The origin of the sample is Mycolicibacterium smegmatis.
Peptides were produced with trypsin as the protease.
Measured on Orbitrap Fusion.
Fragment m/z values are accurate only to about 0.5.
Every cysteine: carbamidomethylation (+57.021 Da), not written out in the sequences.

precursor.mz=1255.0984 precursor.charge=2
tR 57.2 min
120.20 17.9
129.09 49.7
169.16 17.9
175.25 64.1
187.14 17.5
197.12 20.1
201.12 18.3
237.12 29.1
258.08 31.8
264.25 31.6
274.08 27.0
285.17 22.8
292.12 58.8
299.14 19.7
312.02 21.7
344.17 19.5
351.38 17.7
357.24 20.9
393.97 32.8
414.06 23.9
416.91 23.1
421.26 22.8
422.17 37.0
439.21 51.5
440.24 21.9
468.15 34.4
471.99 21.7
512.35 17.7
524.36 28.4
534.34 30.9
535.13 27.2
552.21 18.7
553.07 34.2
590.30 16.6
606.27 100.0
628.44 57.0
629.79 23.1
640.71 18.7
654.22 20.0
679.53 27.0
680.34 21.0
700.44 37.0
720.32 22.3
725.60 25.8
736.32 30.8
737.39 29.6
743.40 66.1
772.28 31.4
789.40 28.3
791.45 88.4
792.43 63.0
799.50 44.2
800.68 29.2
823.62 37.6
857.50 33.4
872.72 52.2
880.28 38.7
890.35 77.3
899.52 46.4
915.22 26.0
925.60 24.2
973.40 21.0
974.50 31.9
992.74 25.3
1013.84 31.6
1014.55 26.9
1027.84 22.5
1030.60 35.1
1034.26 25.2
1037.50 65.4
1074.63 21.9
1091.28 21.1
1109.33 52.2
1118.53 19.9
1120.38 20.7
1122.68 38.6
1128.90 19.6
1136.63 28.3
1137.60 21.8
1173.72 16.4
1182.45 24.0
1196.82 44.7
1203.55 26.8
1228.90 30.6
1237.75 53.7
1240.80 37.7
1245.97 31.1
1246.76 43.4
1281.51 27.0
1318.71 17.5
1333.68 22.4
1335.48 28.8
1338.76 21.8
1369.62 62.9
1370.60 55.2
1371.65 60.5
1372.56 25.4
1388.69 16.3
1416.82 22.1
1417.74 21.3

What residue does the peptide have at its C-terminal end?
Lysine, written K.

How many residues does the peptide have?
20 residues.

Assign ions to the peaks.
- y5, 606.27
- y6, 743.40
- y7, 890.35
- y8, 1037.50
- y9, 1136.63
- y10, 1237.75
- b2, 292.12
- b3, 439.21
- b4, 552.21
- b5, 680.34
- b8, 1030.60
- y1-18, 129.09
- y9-18, 1118.53
- b2-18, 274.08
- b3-18, 421.26
- b3-17, 422.17
- b4-18, 534.34
- b6-18, 799.50
- a2, 264.25
- a4, 524.36
- a6, 789.40
- precursor-18^2, 1245.97
- immonium F, 120.20
- b6-18 isotope, 800.68
- y9 isotope, 1137.60

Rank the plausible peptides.
- QYFLQHVNQNTVFFHSQDEK (confidence 99%)

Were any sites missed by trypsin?
None were missed.

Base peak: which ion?
m/z 606.27: y5, the last 5 residues (SQDEK), charge 1+.

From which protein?
Ribonucleoside-diphosphate reductase subunit alpha 1 (nrdE1, P0CG99), residues 51 to 70.